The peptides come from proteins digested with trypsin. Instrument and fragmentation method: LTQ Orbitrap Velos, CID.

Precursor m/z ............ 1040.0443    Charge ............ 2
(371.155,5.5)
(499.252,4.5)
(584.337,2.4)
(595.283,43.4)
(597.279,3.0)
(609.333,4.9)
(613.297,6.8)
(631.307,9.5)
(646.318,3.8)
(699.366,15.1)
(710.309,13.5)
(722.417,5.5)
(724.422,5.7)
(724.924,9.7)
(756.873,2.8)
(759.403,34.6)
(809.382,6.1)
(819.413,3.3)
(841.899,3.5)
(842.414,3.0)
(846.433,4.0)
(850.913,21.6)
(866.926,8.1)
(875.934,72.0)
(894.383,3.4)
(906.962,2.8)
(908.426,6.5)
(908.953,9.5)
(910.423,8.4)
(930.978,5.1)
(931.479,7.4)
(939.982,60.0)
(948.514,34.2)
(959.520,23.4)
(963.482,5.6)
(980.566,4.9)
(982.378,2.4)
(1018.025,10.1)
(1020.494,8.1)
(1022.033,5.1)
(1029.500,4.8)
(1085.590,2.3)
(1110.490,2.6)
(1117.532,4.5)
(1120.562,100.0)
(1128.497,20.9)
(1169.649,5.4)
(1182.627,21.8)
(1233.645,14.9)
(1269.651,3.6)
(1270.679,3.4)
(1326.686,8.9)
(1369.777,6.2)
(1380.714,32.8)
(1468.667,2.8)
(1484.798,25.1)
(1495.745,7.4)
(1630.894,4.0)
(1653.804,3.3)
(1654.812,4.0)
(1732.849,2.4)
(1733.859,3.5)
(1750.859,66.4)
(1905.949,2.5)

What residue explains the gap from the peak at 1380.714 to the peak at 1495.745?
The separation is 115.031, consistent with aspartate (D) at residue mass 115.027.

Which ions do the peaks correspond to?
y4 at 595.28, y5 at 710.31, y6 at 809.38, y7 at 910.42, y9 at 1120.56, y10 at 1233.65, y11 at 1380.71, y12 at 1495.75, y14 at 1653.80, y15 at 1750.86, y15^2 at 875.93, y16^2 at 939.98, b6 at 584.34, b7 at 699.37, b8 at 846.43, b9 at 959.52, b11 at 1169.65, b13 at 1369.78, b14 at 1484.80, y15-18 at 1732.85, y15-18^2 at 866.93, y16-18^2 at 930.98, int. PGTD at 371.16, int. PGTDFL at 631.31, y16-18^2 M+1 at 931.48, y14 M+1 at 1654.81, y15-18 M+1 at 1733.86

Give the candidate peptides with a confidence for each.
1. TVKPGTDFLPLTVDYQER | confident

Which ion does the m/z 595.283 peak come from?
The m/z 595.283 peak is y4, meaning the last 4 residues (YQER), charge 1+.